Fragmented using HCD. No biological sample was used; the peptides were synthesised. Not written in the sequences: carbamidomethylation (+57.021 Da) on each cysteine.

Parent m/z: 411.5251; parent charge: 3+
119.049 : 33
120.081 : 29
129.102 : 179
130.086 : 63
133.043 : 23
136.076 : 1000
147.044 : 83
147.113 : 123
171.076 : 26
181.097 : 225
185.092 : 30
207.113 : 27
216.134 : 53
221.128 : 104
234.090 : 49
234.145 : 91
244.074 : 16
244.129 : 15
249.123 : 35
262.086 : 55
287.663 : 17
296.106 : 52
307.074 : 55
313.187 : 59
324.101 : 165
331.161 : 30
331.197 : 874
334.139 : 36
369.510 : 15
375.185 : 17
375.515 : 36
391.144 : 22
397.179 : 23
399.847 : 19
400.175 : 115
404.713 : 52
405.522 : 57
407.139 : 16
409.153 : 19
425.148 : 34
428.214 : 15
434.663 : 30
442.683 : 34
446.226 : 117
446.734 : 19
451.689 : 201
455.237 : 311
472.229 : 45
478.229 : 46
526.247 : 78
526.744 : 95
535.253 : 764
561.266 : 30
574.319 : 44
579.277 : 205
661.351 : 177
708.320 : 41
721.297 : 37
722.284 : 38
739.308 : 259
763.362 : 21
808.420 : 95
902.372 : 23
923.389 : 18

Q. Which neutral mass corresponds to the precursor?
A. 1231.553 Da, the result of (m/z minus 1.00728) times 3.

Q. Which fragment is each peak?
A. 147.11 -> y1+ +K; 234.15 -> y2+ +S; 331.20 -> y3+ +P; 446.23 -> y4+ +D; 574.32 -> y5+ +K; 287.66 -> y5++; 661.35 -> y6+ +S; 808.42 -> y7+ +F; 404.71 -> y7++; 455.24 -> y8++ +T; 535.25 -> y9++ +C; 324.10 -> b2+ +YC; 425.15 -> b3+ +T; 902.37 -> b7+; 451.69 -> b7++; 129.10 -> y1-H2O+; 130.09 -> y1-NH3+; 216.13 -> y2-H2O+; 313.19 -> y3-H2O+; 428.21 -> y4-H2O+; 526.25 -> y9-H2O++; 526.74 -> y9-NH3++; 407.14 -> b3-H2O+; 442.68 -> b7-H2O++; 296.11 -> a2+; 405.52 -> prec-H2O+++; 185.09 -> internal PS; 221.13 -> internal TF-CO; 234.09 -> internal CT-CO; 244.07 -> internal CT-H2O; 244.13 -> internal KD; 249.12 -> internal TF; 262.09 -> internal CT; 331.16 -> internal SKD; 391.14 -> internal CTF-H2O; 409.15 -> internal CTF; 478.23 -> internal FSKD; 120.08 -> imm F; 133.04 -> imm C(cam); 136.08 -> imm Y

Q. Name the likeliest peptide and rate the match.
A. YCTFSKDPSK, probability 0.99

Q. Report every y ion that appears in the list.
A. y1, y2, y3, y4, y5, y6, y7, y8 and y9.